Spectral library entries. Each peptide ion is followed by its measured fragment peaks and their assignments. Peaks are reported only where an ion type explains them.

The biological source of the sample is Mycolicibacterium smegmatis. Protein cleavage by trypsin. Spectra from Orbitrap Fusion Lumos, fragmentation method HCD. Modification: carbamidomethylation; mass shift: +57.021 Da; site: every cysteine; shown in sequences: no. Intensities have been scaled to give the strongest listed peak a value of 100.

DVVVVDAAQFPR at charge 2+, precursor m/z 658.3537
187.107 19 a2
215.102 81 b2
314.170 82 b3
413.238 36 b4
689.371 27 y6
804.400 57 y7
903.464 100 y8
1002.534 66 y9
Conf.: 99%

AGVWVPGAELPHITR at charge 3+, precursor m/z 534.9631
155.081 8 int. PG
159.091 17 Imm-W
226.117 8 int. PGA
258.159 15 int. VW-28
286.154 11 int. VW
355.159 20 int. PGAE
386.216 8 a4
389.248 10 y3
414.212 17 b4
468.247 8 int. PGAEL
545.801 100 y10^2
595.335 14 y11^2
623.359 57 y5
736.442 14 y6
865.487 12 y7
993.545 12 y9
1090.589 11 y10
Conf.: 99%

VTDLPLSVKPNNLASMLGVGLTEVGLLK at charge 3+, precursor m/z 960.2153
260.196 15 y2
280.164 16 int. PLS-18
298.139 24 b3-18
298.175 9 int. PLS
316.149 61 b3
330.165 9 int. TDL
401.238 26 a4
411.222 10 b4-18
429.233 26 b4
430.301 28 y4
529.370 18 y5
658.408 11 y6
759.458 33 y7
766.425 21 b15-18^2
825.461 15 b8
872.542 25 y8
929.562 97 y9
1028.626 22 y10
1085.651 100 y11
1198.735 20 y12
1225.703 29 y24^2
Conf.: 99%

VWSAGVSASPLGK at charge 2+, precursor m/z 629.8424
159.091 13 Imm-W
204.133 11 y2
256.128 8 int. ASP
258.159 46 a2
286.154 67 b2
355.175 11 b3-18
373.186 14 b3
414.270 45 y4
426.211 8 b4-18
478.261 6 y11-18^2
501.242 8 b5
501.302 15 y5
571.302 5 y12-18^2
571.805 5 y12-18^2 13C
572.337 13 y6
620.831 5 precursor-18^2
659.370 58 y7
758.438 16 y8
815.459 47 y9
886.495 28 y10
973.527 100 y11
Conf.: 99%